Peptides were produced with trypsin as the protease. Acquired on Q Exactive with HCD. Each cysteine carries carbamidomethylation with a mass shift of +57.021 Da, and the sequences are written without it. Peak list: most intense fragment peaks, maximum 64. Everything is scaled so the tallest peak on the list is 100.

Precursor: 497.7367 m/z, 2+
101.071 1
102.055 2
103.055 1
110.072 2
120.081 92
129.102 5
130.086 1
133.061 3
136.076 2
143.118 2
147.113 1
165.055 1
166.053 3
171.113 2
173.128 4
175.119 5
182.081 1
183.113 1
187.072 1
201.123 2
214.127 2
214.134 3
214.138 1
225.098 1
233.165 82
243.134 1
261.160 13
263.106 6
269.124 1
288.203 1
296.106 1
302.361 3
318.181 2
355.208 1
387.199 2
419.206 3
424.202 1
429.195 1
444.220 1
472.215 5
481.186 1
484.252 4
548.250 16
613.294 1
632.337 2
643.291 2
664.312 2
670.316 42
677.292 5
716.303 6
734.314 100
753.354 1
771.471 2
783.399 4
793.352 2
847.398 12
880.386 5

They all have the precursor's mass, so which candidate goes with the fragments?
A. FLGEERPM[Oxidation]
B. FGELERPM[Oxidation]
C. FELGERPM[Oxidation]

The answer is A. b and y ions matched to peaks: 10 for A, 6 for B and 6 for C.

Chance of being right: 99%
Peak annotations:
  734.314 y6
  120.081 immonium F
  233.165 a2
  670.316 y6-CH4SO
  548.250 y4
  261.160 b2
  847.398 y7
  263.106 y2
  716.303 y6-H2O
  677.292 y5
  472.215 int GEER
  783.399 y7-CH4SO
  484.252 y4-CH4SO
  166.053 y1
  419.206 y3
  143.118 int LG-CO
  102.055 immonium E
  318.181 b3
  171.113 int LG
  187.072 int GE
  429.195 int LGEE
  424.202 y7²⁺
  613.294 y5-CH4SO
  355.208 y3-CH4SO